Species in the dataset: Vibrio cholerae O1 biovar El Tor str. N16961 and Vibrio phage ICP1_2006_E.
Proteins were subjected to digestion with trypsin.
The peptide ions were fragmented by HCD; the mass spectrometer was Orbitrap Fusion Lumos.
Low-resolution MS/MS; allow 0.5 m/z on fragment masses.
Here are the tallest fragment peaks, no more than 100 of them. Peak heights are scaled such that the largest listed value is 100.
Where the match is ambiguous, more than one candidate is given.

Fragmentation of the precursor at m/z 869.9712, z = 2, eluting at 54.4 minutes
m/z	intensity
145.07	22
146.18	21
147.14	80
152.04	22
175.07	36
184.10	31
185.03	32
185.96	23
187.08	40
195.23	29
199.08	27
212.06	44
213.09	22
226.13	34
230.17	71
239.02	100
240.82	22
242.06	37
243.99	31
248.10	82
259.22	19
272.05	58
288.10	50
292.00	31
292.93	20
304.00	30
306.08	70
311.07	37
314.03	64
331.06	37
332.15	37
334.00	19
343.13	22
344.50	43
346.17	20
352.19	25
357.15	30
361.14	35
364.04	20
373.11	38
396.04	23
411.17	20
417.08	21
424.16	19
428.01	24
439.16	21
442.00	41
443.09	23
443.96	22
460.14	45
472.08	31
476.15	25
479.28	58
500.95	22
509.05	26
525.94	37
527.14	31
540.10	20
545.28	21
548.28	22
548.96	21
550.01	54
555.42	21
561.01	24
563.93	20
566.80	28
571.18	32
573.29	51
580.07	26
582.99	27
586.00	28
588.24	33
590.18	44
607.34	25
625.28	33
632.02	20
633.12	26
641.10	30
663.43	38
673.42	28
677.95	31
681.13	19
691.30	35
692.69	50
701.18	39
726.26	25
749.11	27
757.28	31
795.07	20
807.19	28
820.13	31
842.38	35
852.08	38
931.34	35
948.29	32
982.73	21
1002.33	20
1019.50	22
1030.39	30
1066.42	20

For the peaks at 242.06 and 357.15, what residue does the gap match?
The gap is 115.09, which matches aspartate (D), residue mass 115.03.

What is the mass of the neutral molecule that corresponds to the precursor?
1737.928 Da, calculated as (m/z − 1.00728) × 2.

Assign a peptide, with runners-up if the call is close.
IKDTDFAKETTQLTK
Certainty: almost certain
Close rivals: none close

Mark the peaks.
| m/z | ion |
|---|---|
| 248.10 | y2 |
| 147.14 | y1 |
| 573.29 | b5 |
| 590.18 | y5 |
| 242.06 | b2 |
| 361.14 | y3 |
| 691.30 | y6 |
| 948.29 | y8 |
| 357.15 | b3 |
| 673.42 | y6-18 |
| 1019.50 | y9 |
| 343.13 | y3-18 |
| 545.28 | a5 |

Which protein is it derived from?
Flagellin A (flaA, P0C6C3, Vibrio cholerae), residues 338 to 352.

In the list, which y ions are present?
y1, y2, y3, y5, y6, y8 and y9.

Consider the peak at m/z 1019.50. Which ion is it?
At m/z 1019.50 the ion is y9, which denotes the last 9 residues (AKETTQLTK), charge 1+.